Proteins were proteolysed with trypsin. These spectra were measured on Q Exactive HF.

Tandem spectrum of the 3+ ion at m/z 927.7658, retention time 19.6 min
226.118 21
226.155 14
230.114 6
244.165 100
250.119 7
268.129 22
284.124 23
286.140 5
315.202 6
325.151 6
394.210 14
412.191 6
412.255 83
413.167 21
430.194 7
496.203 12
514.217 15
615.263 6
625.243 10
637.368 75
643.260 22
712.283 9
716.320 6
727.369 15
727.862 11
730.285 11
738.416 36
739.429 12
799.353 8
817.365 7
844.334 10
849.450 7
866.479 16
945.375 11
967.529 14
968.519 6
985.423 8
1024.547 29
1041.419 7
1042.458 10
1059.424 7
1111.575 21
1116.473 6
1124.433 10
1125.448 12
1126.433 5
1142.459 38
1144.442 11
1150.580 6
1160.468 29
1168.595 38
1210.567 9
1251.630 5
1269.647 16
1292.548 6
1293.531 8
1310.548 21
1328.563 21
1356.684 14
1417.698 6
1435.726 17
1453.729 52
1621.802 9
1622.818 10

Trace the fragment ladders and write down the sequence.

The precursor ion (m/z 927.7658, charge 3+) has a neutral mass of 2780.276 Da.

From a start of water plus a proton (19.018), the y ions read from the C-terminal end:
y2 244.165: +225.147 = a gap that may be K + P (this step gives no order)
y3 315.202: +71.037 = A
y4 412.255: +97.053 = P
y6 637.368: +225.113 = a gap that may be P + Q (this step gives no order)
y7 738.416: +101.048 = T
y8 866.479: +128.063 = Q
y9 967.529: +101.050 = T
y10 1024.547: +57.018 = G
y11 1111.575: +87.028 = S
y12 1168.595: +57.020 = G
y13 1269.647: +101.052 = T
y14 1356.684: +87.037 = S
y15 1453.729: +97.045 = P
y17 1621.802: +168.073 = a gap that may be A + P (this step gives no order)
From the final y ion to the full peptide (MH+): 1159.48 = a gap that this step does not resolve

The b series is read from the N-terminus and starts from a proton (1.007):
b? 284.124: +283.117 = a gap that may be P + W (this step gives no order)
b? 413.167: +129.043 = E
b? 514.217: +101.050 = T
b? 643.260: +129.043 = E
b? 730.285: +87.025 = S
b? 844.334: +114.049 = N
b? 945.375: +101.041 = T
b? 1059.424: +114.049 = maybe N, or G + G
b? 1160.468: +101.044 = T
b? 1328.563: +168.095 = a gap that may be A + P (this step gives no order)

These singly charged ions give only part of the sequence: [gap 283.117]ETESNT[gap 114.049]T[gap 168.095]PSTGSGTQT[gap 225.113]PA[gap 225.147].

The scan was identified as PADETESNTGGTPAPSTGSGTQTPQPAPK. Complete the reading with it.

283.117 = PAD (calculated 283.117)
114.049 = GG (calculated 114.043)
168.095 = PA (calculated 168.090)
225.113 = PQ (calculated 225.111)
225.147 = PK (calculated 225.148)
The whole peptide comes to 2780.274 Da, against 2780.276 measured.

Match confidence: 99%
Ions assigned:
244.165 → y2
315.202 → y3
412.255 → y4
637.368 → y6
738.416 → y7
866.479 → y8
967.529 → y9
1024.547 → y10
1111.575 → y11
1168.595 → y12
1269.647 → y13
1356.684 → y14
1453.729 → y15
727.369 → y15^2
1621.802 → y17
284.124 → b3
413.167 → b4
514.217 → b5
643.260 → b6
730.285 → b7
844.334 → b8
945.375 → b9
1059.424 → b11
1160.468 → b12
1328.563 → b14
226.155 → y2-H2O
849.450 → y8-NH3
1150.580 → y12-H2O
1251.630 → y13-H2O
1435.726 → y15-H2O
496.203 → b5-H2O
625.243 → b6-H2O
712.283 → b7-H2O
1041.419 → b11-H2O
1142.459 → b12-H2O
1310.548 → b14-H2O
615.263 → a6
226.118 → internal PQ
230.114 → internal TQ
268.129 → internal PST-H2O
286.140 → internal PST
394.210 → internal PQPA
430.194 → internal PSTGS
1622.818 → y17+i